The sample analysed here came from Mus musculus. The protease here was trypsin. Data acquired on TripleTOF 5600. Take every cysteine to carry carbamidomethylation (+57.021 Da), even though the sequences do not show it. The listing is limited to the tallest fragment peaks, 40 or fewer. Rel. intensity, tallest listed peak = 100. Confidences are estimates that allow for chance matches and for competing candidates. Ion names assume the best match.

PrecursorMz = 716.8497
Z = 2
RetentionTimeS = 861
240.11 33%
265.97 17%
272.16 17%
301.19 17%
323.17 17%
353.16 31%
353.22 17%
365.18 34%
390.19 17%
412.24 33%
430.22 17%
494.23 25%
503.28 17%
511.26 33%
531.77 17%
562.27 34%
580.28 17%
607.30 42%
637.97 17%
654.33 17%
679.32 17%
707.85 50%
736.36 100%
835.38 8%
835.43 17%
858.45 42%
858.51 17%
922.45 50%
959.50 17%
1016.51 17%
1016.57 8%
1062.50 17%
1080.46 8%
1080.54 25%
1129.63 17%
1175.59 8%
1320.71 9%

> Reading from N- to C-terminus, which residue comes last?
The residue is lysine (K).

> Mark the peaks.
240.11	b2
272.16	int. LGT
301.19	y3-64
494.23	y4
511.26	b5
531.77	y10-18(2+)
580.28	b6-18
607.30	y5
707.85	prec-18(2+)
736.36	y6
835.43	y7
922.45	y8
1062.50	y10-18
1080.54	y10
1175.59	y11-18

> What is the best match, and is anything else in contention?
[Gln->pyro-Glu]-QQLGTSVELEM[Oxidation]AK
Assignment confidence: 99%

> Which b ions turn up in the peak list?
b2 and b5.